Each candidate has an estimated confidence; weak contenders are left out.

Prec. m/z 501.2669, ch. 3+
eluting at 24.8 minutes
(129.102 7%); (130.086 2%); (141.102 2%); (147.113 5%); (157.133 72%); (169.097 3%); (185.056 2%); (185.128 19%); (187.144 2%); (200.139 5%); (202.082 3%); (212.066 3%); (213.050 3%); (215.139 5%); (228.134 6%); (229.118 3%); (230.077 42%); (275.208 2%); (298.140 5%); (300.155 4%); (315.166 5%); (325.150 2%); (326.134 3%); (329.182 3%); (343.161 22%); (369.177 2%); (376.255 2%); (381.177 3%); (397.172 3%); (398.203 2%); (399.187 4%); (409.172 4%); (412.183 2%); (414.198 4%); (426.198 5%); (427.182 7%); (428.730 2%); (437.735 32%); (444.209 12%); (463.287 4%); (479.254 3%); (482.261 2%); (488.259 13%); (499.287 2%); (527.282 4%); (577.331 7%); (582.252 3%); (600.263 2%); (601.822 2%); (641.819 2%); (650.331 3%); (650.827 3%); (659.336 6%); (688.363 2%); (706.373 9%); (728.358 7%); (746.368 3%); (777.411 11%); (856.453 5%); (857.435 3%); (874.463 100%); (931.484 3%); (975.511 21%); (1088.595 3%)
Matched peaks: 147.11 (y1 +K), 275.21 (y2 +K), 376.26 (y3 +T), 463.29 (y4 +S), 577.33 (y5 +N), 706.37 (y6 +E), 777.41 (y7 +A), 874.46 (y8 +P), 437.74 (y8^2+), 975.51 (y9 +T), 488.26 (y9^2+), 1088.60 (y10 +L), 601.82 (y11^2+ +N), 659.34 (y12^2+ +D), 185.13 (b2 +AL), 300.16 (b3 +D), 414.20 (b4 +N), 527.28 (b5 +L), 129.10 (y1-H2O), 130.09 (y1-NH3), 688.36 (y6-H2O), 856.45 (y8-H2O), 857.44 (y8-NH3), 428.73 (y8-H2O^2+), 479.25 (y9-H2O^2+), 650.33 (y12-H2O^2+), 650.83 (y12-NH3^2+), 397.17 (b4-NH3), 157.13 (a2), 499.29 (a5), 141.10 (internal PA-CO), 169.10 (internal PA), 187.14 (internal LT-CO), 200.14 (internal NL-CO), 202.08 (internal NS), 215.14 (internal LT), 228.13 (internal NL), 229.12 (internal LD), 230.08 (internal DN), 298.14 (internal PAE), 329.18 (internal NLT), 343.16 (internal LDN), 399.19 (internal TPAE), 412.18 (internal PAEN), 444.21 (internal DNLT), 600.26 (internal PAENST)
Likeliest peptide: ALDNLTPAENSTKK
Confidence: secure, 99%
Elemental formula: C63H108N18O24; Calculated monoisotopic mass: 1500.7784 Da; Matched intensity: 89%; Cleavages seen: 12 of 13; Protein's organism: Sulfurospirillum multivorans; Stretches of unproven order: A1-L2

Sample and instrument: The study's record names Sulfurospirillum multivorans and Sulfurospirillum cavolei NBRC 109482. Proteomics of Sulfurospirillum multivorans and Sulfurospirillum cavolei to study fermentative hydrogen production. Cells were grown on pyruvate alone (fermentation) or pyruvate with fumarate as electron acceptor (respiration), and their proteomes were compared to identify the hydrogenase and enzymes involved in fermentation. Cells lysed by bead mill; crude extract run briefly into SDS gel, band excised, reduced, alkylated, trypsin digested, ZipTip desalted; nano-LC C18 90 min gradient, Orbitrap Fusion DDA with HCD. Recorded for this sample: material: cells; extract: crude extract, short SDS gel cleanup. Proteolysis: trypsin. The fragmentation method was HCD, and the measurements were made on Orbitrap Fusion.